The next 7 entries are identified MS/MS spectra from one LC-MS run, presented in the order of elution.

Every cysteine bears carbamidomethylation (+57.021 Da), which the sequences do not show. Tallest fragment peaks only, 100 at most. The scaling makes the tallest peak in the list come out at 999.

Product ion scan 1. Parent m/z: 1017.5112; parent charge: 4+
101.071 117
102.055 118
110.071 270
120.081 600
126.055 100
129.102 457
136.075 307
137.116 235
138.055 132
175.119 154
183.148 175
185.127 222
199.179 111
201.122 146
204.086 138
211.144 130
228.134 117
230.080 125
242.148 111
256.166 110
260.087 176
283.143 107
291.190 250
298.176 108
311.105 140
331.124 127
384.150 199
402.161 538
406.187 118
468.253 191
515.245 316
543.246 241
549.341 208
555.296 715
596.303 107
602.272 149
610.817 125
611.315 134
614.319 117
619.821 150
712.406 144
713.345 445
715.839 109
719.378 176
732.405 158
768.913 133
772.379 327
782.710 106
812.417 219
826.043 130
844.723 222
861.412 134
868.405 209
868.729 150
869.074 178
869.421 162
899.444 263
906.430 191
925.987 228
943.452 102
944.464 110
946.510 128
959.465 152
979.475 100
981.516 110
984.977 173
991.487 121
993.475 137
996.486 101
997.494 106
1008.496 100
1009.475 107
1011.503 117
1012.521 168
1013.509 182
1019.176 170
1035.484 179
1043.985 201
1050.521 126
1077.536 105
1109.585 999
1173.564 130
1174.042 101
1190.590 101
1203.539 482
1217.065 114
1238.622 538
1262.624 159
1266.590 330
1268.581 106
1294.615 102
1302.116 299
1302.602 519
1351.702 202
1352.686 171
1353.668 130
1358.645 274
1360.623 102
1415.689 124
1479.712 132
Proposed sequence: FYKHNAAFCYKLPDNVTFEEGALIEPLSVGIHACR
Chance of being right: 0.99
Modified residues: only the fixed ones
Explained intensity: 53%
Order not fixed by the main ion series: F1-F8, C9-K11, P13-V16, E20-G21, G30-I31, A33-C34
Assignments:
175.119  y1
406.187  y3
543.246  y4
713.345  y6
812.417  y7
899.444  y8
1012.521  y9
1109.585  y10
555.296  y10 2+
1238.622  y11
619.821  y11 2+
1351.702  y12
925.987  y17 2+
1262.624  y23 2+
979.475  b8
715.839  b11 2+
772.379  b12 2+
515.245  b12 3+
984.977  b16 2+
1035.484  b17 2+
1173.564  b19 2+
782.710  b19 3+
1266.590  b21 2+
844.723  b21 3+
1302.116  b22 2+
868.405  b22 3+
1358.645  b23 2+
1479.712  b25 2+
1019.176  b26 3+
610.817  y11-H2O 2+
611.315  y11-NH3 2+
869.421  b14-H2O 2+
283.143  a2
183.148  internal LP-CO
185.127  internal AL
201.122  internal VT
211.144  internal LP
242.148  internal GAL
298.176  internal PLS
102.055  immonium E
110.071  immonium H
120.081  immonium F
136.075  immonium Y

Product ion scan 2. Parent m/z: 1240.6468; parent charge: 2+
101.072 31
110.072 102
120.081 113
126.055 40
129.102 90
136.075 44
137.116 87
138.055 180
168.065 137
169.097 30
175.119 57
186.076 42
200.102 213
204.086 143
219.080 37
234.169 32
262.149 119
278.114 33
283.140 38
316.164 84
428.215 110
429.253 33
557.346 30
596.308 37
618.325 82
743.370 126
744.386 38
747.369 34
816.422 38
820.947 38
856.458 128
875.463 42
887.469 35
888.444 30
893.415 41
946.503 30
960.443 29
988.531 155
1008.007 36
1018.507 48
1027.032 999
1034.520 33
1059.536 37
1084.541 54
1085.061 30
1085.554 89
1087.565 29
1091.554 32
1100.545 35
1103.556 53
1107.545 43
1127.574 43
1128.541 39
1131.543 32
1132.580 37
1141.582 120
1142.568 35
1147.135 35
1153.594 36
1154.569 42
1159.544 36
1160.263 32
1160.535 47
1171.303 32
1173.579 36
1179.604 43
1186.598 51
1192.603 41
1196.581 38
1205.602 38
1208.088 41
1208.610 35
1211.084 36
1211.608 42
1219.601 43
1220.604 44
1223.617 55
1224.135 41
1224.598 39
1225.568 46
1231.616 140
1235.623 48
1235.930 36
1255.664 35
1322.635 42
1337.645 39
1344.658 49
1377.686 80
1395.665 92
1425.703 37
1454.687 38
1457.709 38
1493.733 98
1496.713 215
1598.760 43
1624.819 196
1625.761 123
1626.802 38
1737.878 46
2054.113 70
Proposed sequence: AQLDPAFIKTYEDIKENLESR
Chance of being right: 0.99
Modified residues: none
Explained intensity: 51%
Order not fixed by the main ion series: A1-Q2, P5-A6, Y11-E12, N17-E19
Assignments:
175.119  y1
262.149  y2
618.325  y5
747.369  y6
875.463  y7
988.531  y8
1103.556  y9
1395.665  y11
1496.713  y12
1624.819  y13
1737.878  y14
1027.032  y17 2+
1084.541  y18 2+
200.102  b2
428.215  b4
596.308  b6
743.370  b7
856.458  b8
1377.686  b12
1153.594  b20 2+
1085.554  y9-H2O
1018.507  y17-NH3 2+
1132.580  y19-NH3 2+
1231.616  precursor-H2O 2+
169.097  internal PA
316.164  internal PAF
557.346  internal PAFIK
101.072  immonium Q
120.081  immonium F
136.075  immonium Y

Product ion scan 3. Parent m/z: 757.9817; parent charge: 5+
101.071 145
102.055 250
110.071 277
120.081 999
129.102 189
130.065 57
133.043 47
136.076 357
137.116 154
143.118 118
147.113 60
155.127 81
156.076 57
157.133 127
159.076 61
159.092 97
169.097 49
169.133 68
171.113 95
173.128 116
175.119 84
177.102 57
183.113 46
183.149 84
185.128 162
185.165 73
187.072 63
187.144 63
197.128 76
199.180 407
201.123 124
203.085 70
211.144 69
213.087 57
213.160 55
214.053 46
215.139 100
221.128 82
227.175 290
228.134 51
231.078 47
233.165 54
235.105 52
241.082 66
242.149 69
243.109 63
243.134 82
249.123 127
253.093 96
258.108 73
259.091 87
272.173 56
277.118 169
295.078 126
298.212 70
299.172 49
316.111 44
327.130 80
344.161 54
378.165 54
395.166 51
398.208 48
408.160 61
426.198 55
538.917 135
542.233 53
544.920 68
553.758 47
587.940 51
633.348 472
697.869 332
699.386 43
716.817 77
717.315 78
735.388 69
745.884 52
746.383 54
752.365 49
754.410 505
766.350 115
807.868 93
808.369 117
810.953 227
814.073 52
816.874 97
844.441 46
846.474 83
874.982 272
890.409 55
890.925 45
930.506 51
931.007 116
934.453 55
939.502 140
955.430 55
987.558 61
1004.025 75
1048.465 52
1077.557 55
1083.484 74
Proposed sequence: HN[Deamidated]AAFCYKLPDNVTFEEGALIEPLSVGIHACRR
Chance of being right: 0.99
Modified residues: deamidation on N2
Explained intensity: 74%
Order not fixed by the main ion series: H1-N2, C6-L9, P10-N12, P23-R32
Assignments:
175.119  y1
633.348  y11 2+
697.869  y12 2+
754.410  y13 2+
810.953  y14 2+
846.474  y15 2+
874.982  y16 2+
939.502  y17 2+
1004.025  y18 2+
1077.557  y19 2+
253.093  b2
395.166  b4
542.233  b5
553.758  b9 2+
716.817  b12 2+
766.350  b13 2+
816.874  b14 2+
544.920  b14 3+
890.409  b15 2+
1083.484  b19 2+
398.208  y6-NH3 2+
930.506  y17-H2O 2+
807.868  b14-H2O 2+
808.369  b14-NH3 2+
143.118  internal GI-CO
157.133  internal AL-CO
159.076  internal N[Deamidated]A-CO
171.113  internal GI
173.128  internal VT-CO
183.113  internal VT-H2O
183.149  internal LP-CO
185.128  internal AL
187.072  internal N[Deamidated]A
199.180  internal LI-CO
201.123  internal VT
211.144  internal LP
213.087  internal PD
215.139  internal IE-CO
221.128  internal TF-CO
227.175  internal LI
241.082  internal EE-H2O
242.149  internal GAL
243.134  internal IE
249.123  internal TF
258.108  internal N[Deamidated]AA
259.091  internal EE
277.118  internal FE
298.212  internal ALI
316.111  internal EEG
327.130  internal PDN
378.165  internal TFE
426.198  internal PDNV
102.055  immonium E
110.071  immonium H
120.081  immonium F
133.043  immonium C(cam)
136.076  immonium Y
717.315  b12 2+ 13C

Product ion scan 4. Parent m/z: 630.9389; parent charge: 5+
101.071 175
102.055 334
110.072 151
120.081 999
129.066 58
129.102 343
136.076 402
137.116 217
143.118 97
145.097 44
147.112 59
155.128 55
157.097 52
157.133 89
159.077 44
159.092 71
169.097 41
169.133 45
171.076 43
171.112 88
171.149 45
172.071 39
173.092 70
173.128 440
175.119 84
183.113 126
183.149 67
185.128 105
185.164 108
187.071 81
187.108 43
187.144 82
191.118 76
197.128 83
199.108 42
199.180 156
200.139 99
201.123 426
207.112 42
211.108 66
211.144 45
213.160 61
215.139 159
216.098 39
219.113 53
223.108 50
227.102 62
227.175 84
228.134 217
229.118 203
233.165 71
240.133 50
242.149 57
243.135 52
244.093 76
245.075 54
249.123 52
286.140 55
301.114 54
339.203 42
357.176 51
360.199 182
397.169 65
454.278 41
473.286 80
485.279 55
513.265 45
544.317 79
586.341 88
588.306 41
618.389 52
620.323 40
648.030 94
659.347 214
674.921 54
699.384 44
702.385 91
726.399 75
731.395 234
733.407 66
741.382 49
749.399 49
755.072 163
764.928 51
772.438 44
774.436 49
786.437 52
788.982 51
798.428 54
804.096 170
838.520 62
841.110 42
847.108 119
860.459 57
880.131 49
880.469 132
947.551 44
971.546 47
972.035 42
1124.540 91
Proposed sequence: LNEGVVEFASYGDLKNAIEKLSGKEINGR
Chance of being right: 0.90
Modified residues: none
Explained intensity: 37%
Order not fixed by the main ion series: L1-N2, G4-V5, G12-K15, N16-L21, S22-K24, E25-G28
Assignments:
175.119  y1
588.306  y5
860.459  y8
764.928  y14 2+
971.546  y18 2+
648.030  y18 3+
702.385  y19 3+
731.395  y20 3+
755.072  y21 3+
804.096  y22 3+
847.108  y23 3+
880.131  y24 3+
228.134  b2
357.176  b3
513.265  b5
741.382  b7
286.140  y5-NH3 2+
699.384  y6-NH3
211.108  b2-NH3
397.169  b4-NH3
200.139  a2
301.114  internal NEG
102.055  immonium E
120.081  immonium F
136.076  immonium Y
880.469  y24 3+ 13C

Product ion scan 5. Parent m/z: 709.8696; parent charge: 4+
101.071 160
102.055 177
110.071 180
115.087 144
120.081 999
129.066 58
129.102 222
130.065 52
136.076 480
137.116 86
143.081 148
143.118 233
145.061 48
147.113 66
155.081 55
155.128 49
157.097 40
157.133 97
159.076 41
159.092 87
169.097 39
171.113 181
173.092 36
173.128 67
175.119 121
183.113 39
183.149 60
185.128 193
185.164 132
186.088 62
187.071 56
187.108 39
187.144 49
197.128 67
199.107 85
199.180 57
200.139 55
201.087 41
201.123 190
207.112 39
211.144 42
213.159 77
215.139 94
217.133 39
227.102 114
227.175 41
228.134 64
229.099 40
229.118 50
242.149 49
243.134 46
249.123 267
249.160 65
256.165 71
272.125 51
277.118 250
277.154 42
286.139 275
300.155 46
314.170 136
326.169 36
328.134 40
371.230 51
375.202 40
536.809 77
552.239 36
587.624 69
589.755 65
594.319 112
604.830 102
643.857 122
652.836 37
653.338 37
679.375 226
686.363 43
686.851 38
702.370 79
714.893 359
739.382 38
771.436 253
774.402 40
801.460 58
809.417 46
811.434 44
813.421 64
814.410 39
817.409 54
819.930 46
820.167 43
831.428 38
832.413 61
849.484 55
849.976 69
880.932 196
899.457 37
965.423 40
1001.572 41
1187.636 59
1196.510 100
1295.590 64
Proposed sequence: AAEALHGEADSSGVLAAVDATVNKALAER
Chance of being right: 0.99
Modified residues: none
Explained intensity: 30%
Order not fixed by the main ion series: A4-D10, T21-V22, N23-L26, A27-E28
Assignments:
175.119  y1
375.202  y3
801.460  y7
1001.572  y9
536.809  y10 2+
1187.636  y11
594.319  y11 2+
643.857  y12 2+
679.375  y13 2+
714.893  y14 2+
771.436  y15 2+
849.484  y17 2+
143.081  b2
272.125  b3
965.423  b10
1196.510  b13
1295.590  b14
589.755  b13-H2O 2+
115.087  a2
242.149  internal AAV
256.165  internal LAA
286.139  internal AVD
314.170  internal EAL
102.055  immonium E
110.071  immonium H

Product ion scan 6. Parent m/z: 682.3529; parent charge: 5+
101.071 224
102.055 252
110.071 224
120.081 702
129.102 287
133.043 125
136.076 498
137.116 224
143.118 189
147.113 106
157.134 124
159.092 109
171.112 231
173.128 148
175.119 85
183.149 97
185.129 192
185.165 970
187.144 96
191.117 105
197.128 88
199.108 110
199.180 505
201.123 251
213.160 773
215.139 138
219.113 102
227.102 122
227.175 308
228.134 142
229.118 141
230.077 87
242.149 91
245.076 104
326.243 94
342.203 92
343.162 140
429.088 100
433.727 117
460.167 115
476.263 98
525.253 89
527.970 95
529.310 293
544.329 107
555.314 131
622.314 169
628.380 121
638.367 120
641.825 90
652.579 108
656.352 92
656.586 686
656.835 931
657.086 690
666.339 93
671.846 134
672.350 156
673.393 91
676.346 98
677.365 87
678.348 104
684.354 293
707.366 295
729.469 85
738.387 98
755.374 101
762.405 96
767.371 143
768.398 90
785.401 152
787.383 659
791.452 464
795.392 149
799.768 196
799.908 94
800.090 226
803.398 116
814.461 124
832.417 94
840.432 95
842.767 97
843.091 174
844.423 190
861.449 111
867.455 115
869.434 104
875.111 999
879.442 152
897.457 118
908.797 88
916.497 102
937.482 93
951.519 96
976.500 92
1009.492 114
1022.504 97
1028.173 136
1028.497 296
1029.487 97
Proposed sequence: VLIGGDETPEGQRAVQALCAVYEHWVPREK
Chance of being right: 0.99
Modified residues: only the fixed ones
Explained intensity: 43%
Order not fixed by the main ion series: V1-L2, G4-D6, E10-Q16, Y22-E23, P27-E29
Assignments:
147.113  y1
529.310  y4
628.380  y5
814.461  y6
951.519  y7
476.263  y7 2+
622.314  y9 2+
671.846  y10 2+
707.366  y11 2+
787.383  y12 2+
525.253  y12 3+
879.442  y14 2+
842.767  y21 3+
875.111  y22 3+
908.797  y23 3+
1028.173  y27 3+
213.160  b2
326.243  b3
555.314  b6
684.354  b7
785.401  b8
861.449  b17 2+
129.102  y1-H2O
666.339  b7-H2O
185.165  a2
228.134  internal IGG
230.077  internal GGD
343.162  internal IGGD
101.071  immonium Q
102.055  immonium E
110.071  immonium H
133.043  immonium C(cam)
136.076  immonium Y
159.092  immonium W
672.350  y10 2+ 13C

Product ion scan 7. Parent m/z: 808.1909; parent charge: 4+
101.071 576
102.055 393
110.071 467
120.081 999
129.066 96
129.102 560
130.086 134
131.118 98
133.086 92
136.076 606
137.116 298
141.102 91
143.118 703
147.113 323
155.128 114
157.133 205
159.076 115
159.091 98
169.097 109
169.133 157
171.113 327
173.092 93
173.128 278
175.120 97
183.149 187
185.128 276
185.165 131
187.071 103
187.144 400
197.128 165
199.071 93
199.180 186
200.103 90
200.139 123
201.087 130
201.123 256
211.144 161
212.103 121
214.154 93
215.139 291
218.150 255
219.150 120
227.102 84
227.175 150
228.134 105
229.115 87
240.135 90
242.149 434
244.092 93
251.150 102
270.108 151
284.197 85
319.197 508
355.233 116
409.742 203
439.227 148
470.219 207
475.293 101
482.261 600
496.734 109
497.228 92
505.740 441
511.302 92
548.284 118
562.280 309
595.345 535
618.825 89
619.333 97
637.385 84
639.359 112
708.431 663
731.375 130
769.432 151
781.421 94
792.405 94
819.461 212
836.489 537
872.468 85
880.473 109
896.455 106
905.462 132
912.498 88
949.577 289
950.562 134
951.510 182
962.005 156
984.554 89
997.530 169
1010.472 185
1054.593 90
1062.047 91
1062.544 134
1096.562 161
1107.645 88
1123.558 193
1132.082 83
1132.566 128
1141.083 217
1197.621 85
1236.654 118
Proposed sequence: TLSHPQQM[Oxidation]ALLDQTKTLAESALQLLYTAK
Chance of being right: 0.99
Modified residues: oxidation on M8
Explained intensity: 67%
Order not fixed by the main ion series: T1-L2, S3-H4, P5-Q7, D12-T16, S20-A21
Assignments:
147.113  y1
218.150  y2
319.197  y3
482.261  y4
595.345  y5
708.431  y6
836.489  y7
949.577  y8
475.293  y8 2+
1107.645  y10
215.139  b2
439.227  b4
792.405  b7
470.219  b8 2+
1010.472  b9
505.740  b9 2+
1123.558  b10
562.280  b10 2+
1236.654  b11
618.825  b11 2+
905.462  b16 2+
962.005  b17 2+
997.530  b18 2+
1062.047  b19 2+
1141.083  b21 2+
1197.621  b22 2+
129.102  y1-H2O
130.086  y1-NH3
200.139  y2-H2O
201.123  y2-NH3
819.461  y7-NH3
409.742  y7-H2O 2+
197.128  b2-H2O
496.734  b9-H2O 2+
497.228  b9-NH3 2+
896.455  b16-H2O 2+
1096.562  b20-H2O 2+
1132.082  b21-H2O 2+
1132.566  b21-NH3 2+
187.144  a2
157.133  internal AL-CO
159.076  internal SA
173.092  internal TA
185.128  internal AL
199.180  internal LL-CO
201.087  internal AE
214.154  internal LQ-CO
227.175  internal LL
242.149  internal LQ
244.092  internal DQ
355.233  internal LQL
101.071  immonium Q
102.055  immonium E
110.071  immonium H
136.076  immonium Y
619.333  b11 2+ 13C
1062.544  b19 2+ 13C

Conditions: In terms of species, the sample is from Homo sapiens. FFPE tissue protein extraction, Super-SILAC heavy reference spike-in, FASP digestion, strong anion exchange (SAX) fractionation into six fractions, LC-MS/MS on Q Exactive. Experimental condition: material: prostate tissue (FFPE radical prostatectomy); extract: whole cell protein extract, SAX fractionated; method: Super-SILAC spike-in reference, Q Exactive. The proteins were cleaved with trypsin. These are HCD spectra.